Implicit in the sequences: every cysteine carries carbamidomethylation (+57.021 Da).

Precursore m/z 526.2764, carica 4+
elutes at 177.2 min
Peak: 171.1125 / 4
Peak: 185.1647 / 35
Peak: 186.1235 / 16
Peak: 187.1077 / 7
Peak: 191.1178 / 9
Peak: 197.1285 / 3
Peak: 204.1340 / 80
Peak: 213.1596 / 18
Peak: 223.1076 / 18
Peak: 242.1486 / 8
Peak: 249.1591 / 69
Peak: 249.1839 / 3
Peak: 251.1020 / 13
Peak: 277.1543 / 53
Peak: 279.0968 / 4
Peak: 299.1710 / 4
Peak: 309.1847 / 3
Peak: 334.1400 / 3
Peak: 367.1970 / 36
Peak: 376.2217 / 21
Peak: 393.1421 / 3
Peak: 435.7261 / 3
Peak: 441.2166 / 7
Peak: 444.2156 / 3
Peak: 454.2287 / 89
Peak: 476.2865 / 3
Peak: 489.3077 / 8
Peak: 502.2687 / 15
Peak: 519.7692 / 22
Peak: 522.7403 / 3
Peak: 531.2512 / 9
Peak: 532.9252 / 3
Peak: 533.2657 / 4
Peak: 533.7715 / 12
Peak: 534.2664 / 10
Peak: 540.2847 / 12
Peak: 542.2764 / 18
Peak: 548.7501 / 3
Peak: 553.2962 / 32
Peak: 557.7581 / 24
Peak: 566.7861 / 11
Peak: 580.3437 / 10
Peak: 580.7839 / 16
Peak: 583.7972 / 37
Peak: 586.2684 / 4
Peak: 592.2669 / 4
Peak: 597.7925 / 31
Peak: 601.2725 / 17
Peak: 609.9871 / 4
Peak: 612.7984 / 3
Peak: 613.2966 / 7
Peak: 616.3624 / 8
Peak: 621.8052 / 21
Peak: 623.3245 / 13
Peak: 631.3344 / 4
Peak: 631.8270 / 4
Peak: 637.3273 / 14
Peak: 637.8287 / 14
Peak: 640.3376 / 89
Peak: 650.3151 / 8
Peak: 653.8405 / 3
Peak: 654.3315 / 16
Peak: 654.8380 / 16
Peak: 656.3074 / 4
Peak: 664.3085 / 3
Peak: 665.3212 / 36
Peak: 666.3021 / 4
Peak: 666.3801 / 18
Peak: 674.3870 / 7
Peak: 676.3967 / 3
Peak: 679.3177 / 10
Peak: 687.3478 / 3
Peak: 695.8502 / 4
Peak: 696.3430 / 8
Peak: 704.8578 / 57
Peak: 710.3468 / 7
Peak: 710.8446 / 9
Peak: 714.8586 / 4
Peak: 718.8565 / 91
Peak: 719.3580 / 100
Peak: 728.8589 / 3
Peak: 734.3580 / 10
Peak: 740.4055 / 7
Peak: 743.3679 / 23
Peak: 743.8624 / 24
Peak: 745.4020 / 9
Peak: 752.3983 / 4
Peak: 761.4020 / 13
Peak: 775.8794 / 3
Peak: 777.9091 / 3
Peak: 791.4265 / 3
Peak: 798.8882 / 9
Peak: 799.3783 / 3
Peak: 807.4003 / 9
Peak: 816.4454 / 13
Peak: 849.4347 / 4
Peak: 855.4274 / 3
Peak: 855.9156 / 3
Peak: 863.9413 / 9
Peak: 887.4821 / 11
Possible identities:
* YLVLQGVSPAQLELVSYGK + a calcium ion in place of two protons (+37.947 Da) (site open), probable, 90%
Species: Pseudomonas aeruginosa
Labelled peaks:
  204.1340 y2
  367.1970 y3
  454.2287 y4
  553.2962 y5
  666.3801 y6
  621.8052 y11²⁺
  665.3212 y12²⁺
  714.8586 y13²⁺
  743.3679 y14²⁺
  807.4003 y15²⁺
  863.9413 y16²⁺
  277.1543 b2
  376.2217 b3
  489.3077 b4
  674.3870 b6
  186.1235 y2-H2O
  187.1077 y2-NH3
  612.7984 y11-H2O²⁺
  613.2966 y11-NH3²⁺
  656.3074 y12-H2O²⁺
  734.3580 y14-H2O²⁺
  798.8882 y15-NH3²⁺
  855.4274 y16-NH3²⁺
  249.1591 a2
  299.1710 LQG internal

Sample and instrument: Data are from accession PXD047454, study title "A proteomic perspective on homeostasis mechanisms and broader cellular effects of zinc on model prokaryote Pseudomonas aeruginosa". The specimen is from Pseudomonas aeruginosa PAO1. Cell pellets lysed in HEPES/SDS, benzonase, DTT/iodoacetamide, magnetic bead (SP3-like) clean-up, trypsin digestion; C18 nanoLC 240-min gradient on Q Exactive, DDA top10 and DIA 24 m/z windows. Sample details: material: cells; medium: M9 minimal medium; time: 16 h (mid-log phase). The digesting enzyme was trypsin. Instrument of acquisition: Q Exactive.